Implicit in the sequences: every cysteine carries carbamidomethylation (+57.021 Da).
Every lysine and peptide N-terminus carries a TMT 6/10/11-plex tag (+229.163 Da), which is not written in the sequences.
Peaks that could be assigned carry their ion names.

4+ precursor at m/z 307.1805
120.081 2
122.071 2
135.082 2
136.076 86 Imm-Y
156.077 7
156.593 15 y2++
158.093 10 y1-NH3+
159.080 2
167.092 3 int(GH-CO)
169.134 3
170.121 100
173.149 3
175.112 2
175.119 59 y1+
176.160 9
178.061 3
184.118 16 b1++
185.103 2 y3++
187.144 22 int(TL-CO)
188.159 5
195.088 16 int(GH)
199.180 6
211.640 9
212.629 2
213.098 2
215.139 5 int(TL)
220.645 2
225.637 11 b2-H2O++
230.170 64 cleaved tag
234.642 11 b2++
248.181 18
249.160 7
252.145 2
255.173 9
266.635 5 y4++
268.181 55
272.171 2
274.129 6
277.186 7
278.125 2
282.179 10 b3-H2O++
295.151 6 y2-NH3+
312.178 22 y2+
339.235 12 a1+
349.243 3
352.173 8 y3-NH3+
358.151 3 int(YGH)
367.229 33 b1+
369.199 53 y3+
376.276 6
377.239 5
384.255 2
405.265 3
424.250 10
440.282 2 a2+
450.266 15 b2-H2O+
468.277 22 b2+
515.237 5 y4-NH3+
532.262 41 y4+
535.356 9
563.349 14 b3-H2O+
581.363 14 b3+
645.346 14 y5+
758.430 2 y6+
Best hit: HTLLYGHR (near certain, 99%)
Elemental formula: C53[13C]4H89N16[15N]O13; Calculated monoisotopic mass: 1224.6930 Da; Precursor error: -0.1 ppm; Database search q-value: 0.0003; Protein: Galectin-8 (LGALS8, O00214); Taxon: Homo sapiens; Observed mass: 1224.693 Da; Residues the ladder does not order: none

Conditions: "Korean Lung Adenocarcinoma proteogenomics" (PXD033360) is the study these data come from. The sample under study is from Homo sapiens. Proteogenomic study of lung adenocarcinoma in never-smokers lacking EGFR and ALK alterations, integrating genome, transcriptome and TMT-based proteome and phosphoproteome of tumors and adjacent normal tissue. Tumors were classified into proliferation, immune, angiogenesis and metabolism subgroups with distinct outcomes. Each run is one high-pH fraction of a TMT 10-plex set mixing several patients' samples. Conditions of this sample: material: lung tissue; clinical group: never-smoker lung adenocarcinoma without EGFR or ALK alteration; extract: tryptic peptides, high-pH reversed-phase fraction, global proteome; fraction: 12. Proteolysis was carried out with trypsin. Data were collected with HCD fragmentation on Q Exactive.